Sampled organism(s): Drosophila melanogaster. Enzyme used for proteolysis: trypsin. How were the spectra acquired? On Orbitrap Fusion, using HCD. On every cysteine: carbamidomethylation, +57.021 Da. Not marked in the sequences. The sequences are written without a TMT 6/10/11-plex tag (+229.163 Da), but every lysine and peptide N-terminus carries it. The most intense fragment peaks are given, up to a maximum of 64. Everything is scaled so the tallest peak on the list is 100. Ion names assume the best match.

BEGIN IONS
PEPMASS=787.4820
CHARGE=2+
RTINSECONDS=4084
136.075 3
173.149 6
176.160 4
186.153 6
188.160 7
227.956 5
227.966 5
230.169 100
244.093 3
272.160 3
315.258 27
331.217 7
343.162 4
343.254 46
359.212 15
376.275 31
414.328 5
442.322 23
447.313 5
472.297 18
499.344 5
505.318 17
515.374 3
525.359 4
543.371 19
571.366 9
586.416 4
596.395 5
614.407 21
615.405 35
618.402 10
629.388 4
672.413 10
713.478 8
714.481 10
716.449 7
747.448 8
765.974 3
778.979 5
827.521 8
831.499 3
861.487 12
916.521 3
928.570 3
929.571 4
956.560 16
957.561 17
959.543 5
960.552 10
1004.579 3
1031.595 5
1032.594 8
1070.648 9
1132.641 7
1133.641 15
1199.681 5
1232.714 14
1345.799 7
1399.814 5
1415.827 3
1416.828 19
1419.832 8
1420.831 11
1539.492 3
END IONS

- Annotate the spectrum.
  376.275 = y1, 505.318 = y2, 618.402 = y3, 747.448 = y4, 861.487 = y5, 960.552 = y6, 1031.595 = y7, 1132.641 = y8, 343.254 = b1, 442.322 = b2, 543.371 = b3, 614.407 = b4, 713.478 = b5, 827.521 = b6, 956.560 = b7, 525.359 = b3-H2O, 596.395 = b4-H2O, 315.258 = a1, 414.328 = a2, 515.374 = a3, 586.416 = a4, 928.570 = a7, 244.093 = int NE, 272.160 = int VTA, 343.162 = int VNE, 230.169 = whole tag, 957.561 = b7 isotope

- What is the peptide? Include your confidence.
  LVTAVNEIEK
Certainty: confident
Alternatives: n/a

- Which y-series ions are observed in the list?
  y1, y2, y3, y4, y5, y6, y7 and y8.

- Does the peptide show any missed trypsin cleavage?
  Zero missed sites.

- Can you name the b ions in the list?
  b1, b2, b3, b4, b5, b6 and b7.